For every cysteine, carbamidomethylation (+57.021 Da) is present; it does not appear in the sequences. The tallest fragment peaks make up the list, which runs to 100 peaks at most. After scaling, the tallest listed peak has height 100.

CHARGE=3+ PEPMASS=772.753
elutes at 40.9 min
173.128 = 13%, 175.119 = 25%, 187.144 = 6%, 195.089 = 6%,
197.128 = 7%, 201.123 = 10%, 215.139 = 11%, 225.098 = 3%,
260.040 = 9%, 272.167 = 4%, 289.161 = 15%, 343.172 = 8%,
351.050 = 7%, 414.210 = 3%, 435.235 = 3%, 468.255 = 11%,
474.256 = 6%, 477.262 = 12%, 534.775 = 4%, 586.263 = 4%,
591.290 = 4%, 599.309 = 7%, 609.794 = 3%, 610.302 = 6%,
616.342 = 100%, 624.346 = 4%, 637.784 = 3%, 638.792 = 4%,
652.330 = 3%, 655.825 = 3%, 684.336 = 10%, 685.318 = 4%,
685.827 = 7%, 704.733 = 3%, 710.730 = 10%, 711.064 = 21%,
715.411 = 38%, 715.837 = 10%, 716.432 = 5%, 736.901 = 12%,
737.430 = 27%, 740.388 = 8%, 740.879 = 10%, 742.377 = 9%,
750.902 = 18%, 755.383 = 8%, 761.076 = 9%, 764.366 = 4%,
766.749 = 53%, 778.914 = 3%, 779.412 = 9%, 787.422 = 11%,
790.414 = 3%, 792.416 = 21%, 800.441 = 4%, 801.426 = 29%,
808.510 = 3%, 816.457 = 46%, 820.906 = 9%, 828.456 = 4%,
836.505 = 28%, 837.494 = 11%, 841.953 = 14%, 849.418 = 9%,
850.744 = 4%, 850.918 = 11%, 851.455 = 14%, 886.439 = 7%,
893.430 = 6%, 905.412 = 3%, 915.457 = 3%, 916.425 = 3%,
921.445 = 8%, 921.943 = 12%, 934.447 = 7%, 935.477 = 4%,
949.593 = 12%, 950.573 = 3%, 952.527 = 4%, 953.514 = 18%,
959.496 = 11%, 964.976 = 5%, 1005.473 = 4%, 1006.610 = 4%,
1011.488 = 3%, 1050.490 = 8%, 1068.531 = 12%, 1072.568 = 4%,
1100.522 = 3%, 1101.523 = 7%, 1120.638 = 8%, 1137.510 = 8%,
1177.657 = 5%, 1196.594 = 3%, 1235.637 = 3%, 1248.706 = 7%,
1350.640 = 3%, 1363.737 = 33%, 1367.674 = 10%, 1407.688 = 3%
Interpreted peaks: 175.119 is y1+ +R, 616.342 is y6+, 715.411 is y7+ +V, 816.457 is y8+ +T, 953.514 is y9+ +H, 477.262 is y9++, 534.775 is y10++ +D, 1196.594 is y12+ +GA, 655.825 is y13++ +N, 1367.674 is y14+ +G, 684.336 is y14++, 740.879 is y15++ +L, 790.414 is y16++ +V, 710.730 is y21+++, 343.172 is b3+ +ADR, 414.210 is b4+ +A, 624.346 is b6+ +PL, 737.430 is b7+ +L, 836.505 is b8+ +V, 949.593 is b9+ +L, 1006.610 is b10+ +G, 1120.638 is b11+ +N, 1177.657 is b12+ +G, 1248.706 is b13+ +A, 1363.737 is b14+ +D, 750.902 is b15++ +H, 801.426 is b16++ +T, 599.309 is y6-NH3+, 468.255 is y9-H2O++, 1350.640 is y14-NH3+, 792.416 is b16-H2O++, 841.953 is b17-H2O++, 766.749 is precursor-H2O+++, 173.128 is internal-TV-CO, 197.128 is internal-VP, 201.123 is internal-TV, 435.235 is internal-HTVP, 711.064 is y21+++ iso1
Best hit: ADRAPLLVLGNGADHTVPASVSR
Conf.: 99%
Next best: nothing close
Modifications: none; Elemental formula: C99H166N32O32; Species: Frankia alni

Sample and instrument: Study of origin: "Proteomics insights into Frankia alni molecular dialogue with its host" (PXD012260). Sample origin: Frankia alni ACN14a. Conditions of this sample: strain: ACN14a. Protease: trypsin. Recorded on Q Exactive.